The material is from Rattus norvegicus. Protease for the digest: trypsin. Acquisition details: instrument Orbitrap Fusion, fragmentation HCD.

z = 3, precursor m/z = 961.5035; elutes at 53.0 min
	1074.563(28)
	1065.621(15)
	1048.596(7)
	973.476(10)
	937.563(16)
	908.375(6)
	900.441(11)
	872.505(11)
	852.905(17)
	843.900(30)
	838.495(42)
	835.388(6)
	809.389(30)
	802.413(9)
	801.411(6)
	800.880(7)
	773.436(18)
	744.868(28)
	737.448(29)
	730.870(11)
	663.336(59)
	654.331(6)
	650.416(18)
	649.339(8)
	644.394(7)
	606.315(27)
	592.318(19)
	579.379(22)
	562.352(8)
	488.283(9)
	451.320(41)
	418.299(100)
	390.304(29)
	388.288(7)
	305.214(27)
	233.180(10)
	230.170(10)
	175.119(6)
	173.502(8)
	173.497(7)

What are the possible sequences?
(tmtpro)-IPEEVSDHNYESIQVTSAQK(tmtpro)
Est. probability: 99%

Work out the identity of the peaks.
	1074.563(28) [b_7]
	1065.621(15) [y_7]
	1048.596(7) [y_7-NH3]
	973.476(10) [b_14^2]
	937.563(16) [y_6]
	908.375(6) [?]
	900.441(11) [b_13-H2O^2]
	872.505(11) [b_5]
	852.905(17) [b_12^2]
	843.900(30) [b_12-H2O^2]
	838.495(42) [y_5]
	835.388(6) [?]
	809.389(30) [b_11^2]
	802.413(9) [?]
	801.411(6) [?]
	800.880(7) [b_11-NH3^2]
	773.436(18) [b_4]
	744.868(28) [b_10^2]
	737.448(29) [y_4]
	730.870(11) [?]
	663.336(59) [b_9^2]
	654.331(6) [b_9-H2O^2]
	650.416(18) [y_3]
	649.339(8) [?]
	644.394(7) [b_3]
	606.315(27) [b_8^2]
	592.318(19) [?]
	579.379(22) [y_2]
	562.352(8) [y_2-NH3]
	488.283(9) [?]
	451.320(41) [y_1]
	418.299(100) [b_1]
	390.304(29) [a_1]
	388.288(7) [?]
	305.214(27) [intact tag]
	233.180(10) [?]
	230.170(10) [?]
	175.119(6) [?]
	173.502(8) [?]
	173.497(7) [?]

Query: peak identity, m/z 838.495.
The peak at m/z 838.495 belongs to y_5, i.e. the last 5 residues (TSAQK), charge 1+.

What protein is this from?
Delta(3,5)-Delta(2,4)-dienoyl-CoA isomerase, mitochondrial (Ech1, Q62651), residues 45 to 64.

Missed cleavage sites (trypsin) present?
None.

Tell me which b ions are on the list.
b1, b3, b4, b5, b7, b8, b9, b10, b11, b12 and b14.